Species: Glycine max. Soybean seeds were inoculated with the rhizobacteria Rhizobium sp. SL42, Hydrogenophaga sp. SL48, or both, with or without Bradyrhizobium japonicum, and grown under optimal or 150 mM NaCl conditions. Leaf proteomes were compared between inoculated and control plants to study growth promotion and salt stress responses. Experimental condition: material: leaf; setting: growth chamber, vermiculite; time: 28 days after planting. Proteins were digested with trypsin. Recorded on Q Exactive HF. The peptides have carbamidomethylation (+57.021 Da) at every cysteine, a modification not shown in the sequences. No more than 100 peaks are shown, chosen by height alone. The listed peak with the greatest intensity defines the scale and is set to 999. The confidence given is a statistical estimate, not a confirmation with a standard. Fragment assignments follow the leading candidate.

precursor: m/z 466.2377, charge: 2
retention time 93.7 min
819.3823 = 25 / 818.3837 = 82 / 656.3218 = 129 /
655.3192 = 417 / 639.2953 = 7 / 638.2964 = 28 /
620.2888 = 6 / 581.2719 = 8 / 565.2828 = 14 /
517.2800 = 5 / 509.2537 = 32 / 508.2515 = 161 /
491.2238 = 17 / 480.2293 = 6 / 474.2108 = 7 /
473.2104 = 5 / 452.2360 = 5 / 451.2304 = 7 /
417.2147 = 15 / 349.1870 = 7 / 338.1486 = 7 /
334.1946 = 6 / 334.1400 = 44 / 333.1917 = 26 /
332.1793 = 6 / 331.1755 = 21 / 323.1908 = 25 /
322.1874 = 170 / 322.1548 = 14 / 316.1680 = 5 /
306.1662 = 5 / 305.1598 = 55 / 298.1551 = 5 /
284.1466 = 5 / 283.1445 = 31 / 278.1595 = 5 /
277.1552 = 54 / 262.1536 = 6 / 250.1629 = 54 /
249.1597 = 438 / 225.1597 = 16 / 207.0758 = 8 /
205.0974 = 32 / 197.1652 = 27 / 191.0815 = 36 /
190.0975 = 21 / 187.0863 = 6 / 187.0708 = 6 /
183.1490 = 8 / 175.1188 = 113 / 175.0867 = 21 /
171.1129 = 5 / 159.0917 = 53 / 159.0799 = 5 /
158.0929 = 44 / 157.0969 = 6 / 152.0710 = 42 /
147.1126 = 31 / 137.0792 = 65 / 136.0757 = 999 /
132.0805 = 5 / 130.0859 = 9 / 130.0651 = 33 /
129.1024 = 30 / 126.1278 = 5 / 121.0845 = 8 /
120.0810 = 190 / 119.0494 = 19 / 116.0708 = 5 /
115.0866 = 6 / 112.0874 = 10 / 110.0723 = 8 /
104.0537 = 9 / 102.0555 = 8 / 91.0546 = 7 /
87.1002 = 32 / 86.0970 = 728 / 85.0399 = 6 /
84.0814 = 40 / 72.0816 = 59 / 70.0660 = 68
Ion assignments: 175.1188 = y1 +R; 322.1874 = y2 +F; 451.2304 = y3 +E; 508.2515 = y4 +G; 655.3192 = y5 +F; 818.3837 = y6 +Y; 277.1552 = b2 +LY; 158.0929 = y1-17; 305.1598 = y2-17; 491.2238 = y4-17; 638.2964 = y5-17; 249.1597 = a2; 187.0708 = internal-GE; 205.0974 = internal-FG; 334.1400 = internal-FGE; 86.0970 = imm(L/I); 102.0555 = imm(E); 112.0874 = imm(R-17); 120.0810 = imm(F); 136.0757 = imm(Y); 87.1002 = imm(L/I)+i; 121.0845 = imm(F)+i; 137.0792 = imm(Y)+i; 250.1629 = a2+i; 278.1595 = b2+i; 306.1662 = y2-17+i; 323.1908 = y2+i; 509.2537 = y4+i; 639.2953 = y5-17+i; 656.3218 = y5+i; 819.3823 = y6+i
Best hit: LYFGEFR
ID confidence: 0.99
Runners-up: -
Mods: none
Formula: C46H62N10O11
Monoisotopic mass: 930.4600 Da
Bonds covered: 6 of 6
Precursor neutral mass: 930.461 Da